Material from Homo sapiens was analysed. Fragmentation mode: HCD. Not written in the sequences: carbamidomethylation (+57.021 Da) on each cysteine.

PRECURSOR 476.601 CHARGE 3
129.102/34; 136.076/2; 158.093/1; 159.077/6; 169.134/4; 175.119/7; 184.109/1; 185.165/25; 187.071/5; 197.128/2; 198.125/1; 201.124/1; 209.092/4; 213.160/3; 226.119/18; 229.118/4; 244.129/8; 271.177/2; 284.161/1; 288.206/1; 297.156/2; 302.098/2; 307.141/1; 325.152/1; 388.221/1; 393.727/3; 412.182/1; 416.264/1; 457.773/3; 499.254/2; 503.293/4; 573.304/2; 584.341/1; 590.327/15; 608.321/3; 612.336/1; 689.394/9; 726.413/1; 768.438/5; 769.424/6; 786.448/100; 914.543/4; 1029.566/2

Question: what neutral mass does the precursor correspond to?
A neutral mass of 1426.781 Da follows from (m/z − 1.00728) × 3.

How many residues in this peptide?
13 residues.

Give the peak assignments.
y(1) at 175.119 | y(2) at 288.206 | y(3) at 416.264 | y(4) at 503.293 | y(5) at 590.327 | y(6) at 689.394 | y(7) at 786.448 | y(7)++ at 393.727 | y(8) at 914.543 | y(8)++ at 457.773 | y(9) at 1029.566 | y(11)++ at 608.321 | b(2) at 213.160 | y(1)-NH3 at 158.093 | y(2)-NH3 at 271.177 | y(5)-NH3 at 573.304 | y(7)-H2O at 768.438 | y(7)-NH3 at 769.424 | a(2) at 185.165 | int. DA-CO at 159.077 | int. PV-CO at 169.134 | int. DA at 187.071 | int. PV at 197.128 | int. ID-CO at 201.124 | int. ID at 229.118 | int. DK at 244.129 | int. PVS at 284.161 | int. DAD at 302.098 | int. PVSSQ at 499.254 | int. PVSSQL at 612.336

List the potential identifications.
VIDADKPVSSQLR
P(correct): 99%
Lower-ranked matches: none close

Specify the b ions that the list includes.
b2.

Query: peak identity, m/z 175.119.
The peak at m/z 175.119 belongs to y(1), i.e. the last residue (R), charge 1+.

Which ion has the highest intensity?
The m/z 786.448 peak is y(7), meaning the last 7 residues (PVSSQLR), charge 1+.

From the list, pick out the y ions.
y1, y2, y3, y4, y5, y6, y7, y8, y9 and y11.